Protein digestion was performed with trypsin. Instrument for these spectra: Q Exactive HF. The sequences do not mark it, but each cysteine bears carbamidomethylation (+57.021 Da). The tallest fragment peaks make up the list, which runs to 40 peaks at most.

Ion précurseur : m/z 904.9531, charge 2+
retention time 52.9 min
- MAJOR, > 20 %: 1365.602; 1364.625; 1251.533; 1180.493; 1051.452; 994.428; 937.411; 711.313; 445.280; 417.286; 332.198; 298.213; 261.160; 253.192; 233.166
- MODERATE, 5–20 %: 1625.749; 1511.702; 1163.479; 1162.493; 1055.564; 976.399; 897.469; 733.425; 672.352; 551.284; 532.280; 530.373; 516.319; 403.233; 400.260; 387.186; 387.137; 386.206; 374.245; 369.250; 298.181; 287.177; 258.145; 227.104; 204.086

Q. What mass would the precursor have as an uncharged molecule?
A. Subtract 1.00728 from the m/z and multiply the result by 2: 1807.892 Da.

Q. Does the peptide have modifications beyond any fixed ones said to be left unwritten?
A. None.

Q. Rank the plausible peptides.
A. IALFIAEGGPECFQEK
Reliability: 99%

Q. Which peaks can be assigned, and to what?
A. 227.104 = internal PE, 233.166 = internal LF-CO, 258.145 = y2-H2O, 261.160 = internal LF, 298.213 = b3, 332.198 = internal ALF, 374.245 = internal LFI, 386.206 = y3-H2O, 387.137 = internal PEC, 387.186 = y3-NH3, 417.286 = a4, 445.280 = b4, 551.284 = y4, 711.313 = y5, 937.411 = y7, 994.428 = y8, 1051.452 = y9, 1162.493 = y10-H2O, 1163.479 = y10-NH3, 1180.493 = y10, 1251.533 = y11, 1364.625 = y12, 1511.702 = y13